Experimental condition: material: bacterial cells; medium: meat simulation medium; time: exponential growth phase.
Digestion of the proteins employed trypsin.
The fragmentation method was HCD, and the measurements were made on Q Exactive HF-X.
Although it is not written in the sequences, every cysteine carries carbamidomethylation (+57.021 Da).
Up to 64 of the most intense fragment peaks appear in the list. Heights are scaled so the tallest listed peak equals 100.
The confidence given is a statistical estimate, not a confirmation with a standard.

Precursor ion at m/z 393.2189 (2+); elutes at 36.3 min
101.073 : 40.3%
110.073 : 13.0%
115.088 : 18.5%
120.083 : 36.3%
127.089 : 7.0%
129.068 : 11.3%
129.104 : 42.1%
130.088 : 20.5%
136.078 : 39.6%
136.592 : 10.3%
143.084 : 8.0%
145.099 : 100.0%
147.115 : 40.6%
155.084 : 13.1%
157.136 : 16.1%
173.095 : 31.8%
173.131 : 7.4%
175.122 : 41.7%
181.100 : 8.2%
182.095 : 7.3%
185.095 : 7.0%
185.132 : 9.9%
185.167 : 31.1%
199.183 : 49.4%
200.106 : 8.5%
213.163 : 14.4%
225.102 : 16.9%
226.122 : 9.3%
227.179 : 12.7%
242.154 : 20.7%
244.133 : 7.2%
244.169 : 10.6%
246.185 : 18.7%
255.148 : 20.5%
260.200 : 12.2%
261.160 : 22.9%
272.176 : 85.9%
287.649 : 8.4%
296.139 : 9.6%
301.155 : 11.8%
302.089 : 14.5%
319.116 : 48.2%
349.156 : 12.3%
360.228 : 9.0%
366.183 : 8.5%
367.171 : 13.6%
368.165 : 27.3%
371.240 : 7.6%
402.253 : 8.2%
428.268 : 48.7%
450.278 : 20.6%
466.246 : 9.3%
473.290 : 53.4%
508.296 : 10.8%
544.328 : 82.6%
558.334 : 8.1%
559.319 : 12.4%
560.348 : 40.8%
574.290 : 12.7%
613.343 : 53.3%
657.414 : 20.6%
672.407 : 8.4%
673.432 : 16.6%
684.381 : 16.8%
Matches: {"TAYGFVK": "95%"}
Elemental formula: C38H56N8O10 | Monoisotopic mass: 784.4119 Da | Backbone bonds with an ion: 5 of 6 | Measured neutral mass: 784.423 Da | Residues the ladder does not order: G4-F5
Peaks accounted for: 147.12 y1; 246.19 y2; 450.28 y4; 613.34 y5; 684.38 y6; 173.10 b2; 129.10 y1-H2O; 130.09 y1-NH3; 155.08 b2-H2O; 145.10 a2; 368.17 int(YGF); 120.08 immonium F; 136.08 immonium Y